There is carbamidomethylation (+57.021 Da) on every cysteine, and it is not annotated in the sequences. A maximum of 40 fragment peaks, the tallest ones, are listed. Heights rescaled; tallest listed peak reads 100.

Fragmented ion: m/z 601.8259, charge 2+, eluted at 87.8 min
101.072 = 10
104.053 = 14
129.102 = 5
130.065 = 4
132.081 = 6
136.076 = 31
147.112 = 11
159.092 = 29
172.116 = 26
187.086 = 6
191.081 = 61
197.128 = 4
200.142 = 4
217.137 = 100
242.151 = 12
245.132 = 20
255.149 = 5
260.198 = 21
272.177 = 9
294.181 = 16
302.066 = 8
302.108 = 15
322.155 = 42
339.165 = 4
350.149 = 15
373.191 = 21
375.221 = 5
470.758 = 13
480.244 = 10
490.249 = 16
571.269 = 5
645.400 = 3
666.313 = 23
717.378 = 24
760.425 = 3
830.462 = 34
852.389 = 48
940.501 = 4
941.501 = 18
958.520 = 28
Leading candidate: MIQINIDDIK
Certainty: secure, 99%
Other candidates: none found
PTMs: none; Elemental formula: C52H91N13O17S; Monoisotopic mass: 1201.6377 Da; Precursor mass error: -0.3 ppm; Explained intensity: 49%; Protein match: DUF917 domain-containing protein (BSQ49_05980, A0A3S6QP33); Measured neutral mass: 1201.637 Da; Residues the ladder does not order: M1-I2, N5-I6
Labelled peaks: 101.072 (Q immonium), 104.053 (M immonium), 129.102 (y(1)-H2O), 147.112 (y(1)), 217.137 (a(2)), 242.151 (internal IQ), 245.132 (b(2)), 260.198 (y(2)), 373.191 (b(3)), 375.221 (y(3)), 470.758 (y(8)-H2O^2), 490.249 (y(4)), 717.378 (y(6)), 830.462 (y(7)), 940.501 (y(8)-H2O), 941.501 (y(8)-NH3), 958.520 (y(8))

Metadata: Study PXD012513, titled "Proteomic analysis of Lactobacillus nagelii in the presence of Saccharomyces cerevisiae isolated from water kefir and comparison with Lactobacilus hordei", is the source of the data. Sample conditions: organism: Liquorilactobacillus hordei; strain: TMW 1.1822; material: whole culture cells; treatment: none (single culture); time: 10 hour; medium: water kefir medium. Enzyme: trypsin. These are HCD spectra acquired on Q Exactive HF.